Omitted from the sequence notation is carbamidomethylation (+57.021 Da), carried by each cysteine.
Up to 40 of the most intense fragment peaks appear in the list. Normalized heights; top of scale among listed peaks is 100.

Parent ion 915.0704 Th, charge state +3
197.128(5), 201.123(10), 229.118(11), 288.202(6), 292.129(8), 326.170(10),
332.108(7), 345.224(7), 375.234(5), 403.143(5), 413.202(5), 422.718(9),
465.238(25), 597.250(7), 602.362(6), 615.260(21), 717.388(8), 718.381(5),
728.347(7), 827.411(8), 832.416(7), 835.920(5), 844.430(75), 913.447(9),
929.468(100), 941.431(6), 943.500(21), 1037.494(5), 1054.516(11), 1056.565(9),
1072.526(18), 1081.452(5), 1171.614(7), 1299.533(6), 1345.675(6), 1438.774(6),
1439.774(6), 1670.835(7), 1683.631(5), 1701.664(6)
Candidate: AGYVDFENGQW(diox)ATDDIPDDLNSIR - 40%
Ion assignments: 288.20 (y2), 292.13 (b3), 326.17 (internal-DIP), 332.11 (internal-TDD), 375.23 (y3), 403.14 (internal-ATDD), 465.24 (y8++), 602.36 (y5), 717.39 (y6), 832.42 (y7), 929.47 (y8), 1081.45 (b10), 1299.53 (b11), 1701.66 (b15)

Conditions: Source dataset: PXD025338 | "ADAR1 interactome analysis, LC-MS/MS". Biological source: Homo sapiens. Conditions of this sample: strain: HEK-293T; material: cells. The proteins underwent trypsin digestion. Instrument and fragmentation method: Q Exactive, HCD.